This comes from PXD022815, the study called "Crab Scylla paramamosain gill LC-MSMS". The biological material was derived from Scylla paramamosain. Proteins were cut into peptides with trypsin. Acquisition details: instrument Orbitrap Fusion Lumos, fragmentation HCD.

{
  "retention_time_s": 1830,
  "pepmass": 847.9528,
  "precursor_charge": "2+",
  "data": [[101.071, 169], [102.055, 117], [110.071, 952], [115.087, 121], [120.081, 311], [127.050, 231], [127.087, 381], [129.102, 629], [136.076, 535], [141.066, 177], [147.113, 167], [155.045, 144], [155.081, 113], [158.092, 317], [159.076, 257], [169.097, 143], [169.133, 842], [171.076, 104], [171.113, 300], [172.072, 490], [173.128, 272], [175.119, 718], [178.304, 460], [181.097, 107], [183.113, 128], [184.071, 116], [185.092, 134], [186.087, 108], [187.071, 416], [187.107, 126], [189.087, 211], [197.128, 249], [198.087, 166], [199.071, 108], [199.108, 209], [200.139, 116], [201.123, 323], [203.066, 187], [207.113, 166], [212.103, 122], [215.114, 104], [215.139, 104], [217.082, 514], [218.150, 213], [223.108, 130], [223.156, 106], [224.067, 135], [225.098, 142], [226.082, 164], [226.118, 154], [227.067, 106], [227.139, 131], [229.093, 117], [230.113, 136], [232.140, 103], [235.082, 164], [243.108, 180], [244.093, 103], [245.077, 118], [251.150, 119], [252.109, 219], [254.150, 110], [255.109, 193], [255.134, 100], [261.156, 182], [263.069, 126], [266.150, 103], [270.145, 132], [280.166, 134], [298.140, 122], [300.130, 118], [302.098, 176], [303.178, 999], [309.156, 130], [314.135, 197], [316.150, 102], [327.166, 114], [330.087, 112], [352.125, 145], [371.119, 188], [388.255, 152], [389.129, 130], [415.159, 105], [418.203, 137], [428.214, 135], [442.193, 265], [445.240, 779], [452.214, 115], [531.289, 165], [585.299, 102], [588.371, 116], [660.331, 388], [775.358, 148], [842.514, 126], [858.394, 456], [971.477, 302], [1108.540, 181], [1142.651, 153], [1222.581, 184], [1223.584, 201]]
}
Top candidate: SEPVPTQDGPVTVAVAK
ID confidence: probable
Precursor error: +1.4 ppm | Share of listed intensity explained: 14% | Cleavages seen: 6 of 16 | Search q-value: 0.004
Annotated peaks: y1-H2O = 129.102 | b2 = 217.082 | y2-NH3 = 201.123 | y2 = 218.150 | a2 = 189.087 | b3 = 314.135 | Q immonium = 101.071 | y1 = 147.113 | y4 = 388.255 | E immonium = 102.055 | y2-H2O = 200.139 | y6 = 588.371 | b2-H2O = 199.071